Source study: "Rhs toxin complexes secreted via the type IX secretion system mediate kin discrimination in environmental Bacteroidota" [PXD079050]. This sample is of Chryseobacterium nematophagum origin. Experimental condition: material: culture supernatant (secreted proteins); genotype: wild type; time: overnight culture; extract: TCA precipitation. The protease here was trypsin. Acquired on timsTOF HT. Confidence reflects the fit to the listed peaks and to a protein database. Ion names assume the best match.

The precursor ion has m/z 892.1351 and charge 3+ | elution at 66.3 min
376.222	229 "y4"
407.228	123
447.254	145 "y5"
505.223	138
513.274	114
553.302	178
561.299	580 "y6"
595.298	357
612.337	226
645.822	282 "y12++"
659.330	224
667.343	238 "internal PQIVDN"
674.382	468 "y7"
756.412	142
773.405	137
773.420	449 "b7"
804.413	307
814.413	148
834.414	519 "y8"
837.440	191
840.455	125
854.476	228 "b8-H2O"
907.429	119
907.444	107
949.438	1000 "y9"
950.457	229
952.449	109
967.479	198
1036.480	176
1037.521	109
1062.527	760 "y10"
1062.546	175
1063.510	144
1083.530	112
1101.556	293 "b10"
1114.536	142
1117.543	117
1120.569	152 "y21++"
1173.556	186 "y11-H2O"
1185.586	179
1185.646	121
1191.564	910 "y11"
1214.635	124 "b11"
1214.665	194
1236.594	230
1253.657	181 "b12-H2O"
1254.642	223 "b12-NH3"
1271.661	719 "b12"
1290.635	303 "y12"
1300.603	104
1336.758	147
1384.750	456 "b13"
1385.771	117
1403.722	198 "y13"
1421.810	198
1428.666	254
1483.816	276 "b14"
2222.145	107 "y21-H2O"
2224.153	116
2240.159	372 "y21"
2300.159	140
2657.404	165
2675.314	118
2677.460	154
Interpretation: LSSFPQIVDNIGLVELDC[+57.0215]LNATGAK - 0.99
Modified residues: carbamidomethylation on C18 | Molecular formula: C117H192N30O39S | Calculated mass: 2673.3684 Da | Precursor mass error: +5.6 ppm | Explained intensity: 60% | Residues whose order the peaks leave open: L1-F4, P5-I7, V8-N10, T22-K25